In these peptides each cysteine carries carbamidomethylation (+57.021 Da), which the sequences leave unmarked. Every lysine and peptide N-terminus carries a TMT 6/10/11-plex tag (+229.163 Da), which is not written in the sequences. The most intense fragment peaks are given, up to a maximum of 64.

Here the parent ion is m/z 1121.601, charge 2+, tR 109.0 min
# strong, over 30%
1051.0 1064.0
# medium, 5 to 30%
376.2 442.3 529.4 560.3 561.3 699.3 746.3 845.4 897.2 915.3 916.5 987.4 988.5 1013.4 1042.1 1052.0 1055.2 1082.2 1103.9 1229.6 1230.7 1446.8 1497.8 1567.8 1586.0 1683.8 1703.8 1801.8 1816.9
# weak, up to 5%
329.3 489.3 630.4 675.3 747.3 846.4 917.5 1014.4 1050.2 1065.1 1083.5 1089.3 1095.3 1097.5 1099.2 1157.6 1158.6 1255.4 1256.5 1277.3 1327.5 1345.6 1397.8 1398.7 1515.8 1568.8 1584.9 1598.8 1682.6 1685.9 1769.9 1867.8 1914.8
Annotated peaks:
mz,ion
376.2,y1
489.3,y2
560.3,y3
675.3,y4
746.3,y5
845.4,y6
916.5,y7
987.4,y8
1229.6,y10
329.3,b1
442.3,b2
529.4,b3
630.4,b4
1013.4,b7
1255.4,b9
1567.8,b13
1682.6,b14
699.3,b5-H3PO4
915.3,b7-H3PO4
1157.6,b9-H3PO4
1398.7,b12-H3PO4
1584.9,b14-H3PO4
561.3,y3 13C
747.3,y5 13C
917.5,y7 13C
1014.4,b7 13C
1158.6,b9-H3PO4 13C
1568.8,b13 13C
Putative peptide: VLSTS(+79.97)TDLEAAVADALK
Estimated probability: 70%
Other possibilities: VLSTST(+79.97)DLEAAVADALK (confidence 20%); VLST(+79.97)STDLEAAVADALK (confidence 5%)
Too few site-determining ions to place the modification firmly.
Source protein: CLIP-associating protein 1 (CLASP1, Q7Z460); Organism: Homo sapiens; Observed mass: 2241.187 Da

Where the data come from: Taxon: Homo sapiens. Recorded for this sample: strain: HEK293T; material: cells; extract: phosphopeptide enrichment (Fe-NTA); fraction: 6. Protease: trypsin. Mass spectrometer: Orbitrap Fusion Lumos. Fragmentation method: CID. Expect fragment mass errors of up to 0.5 m/z.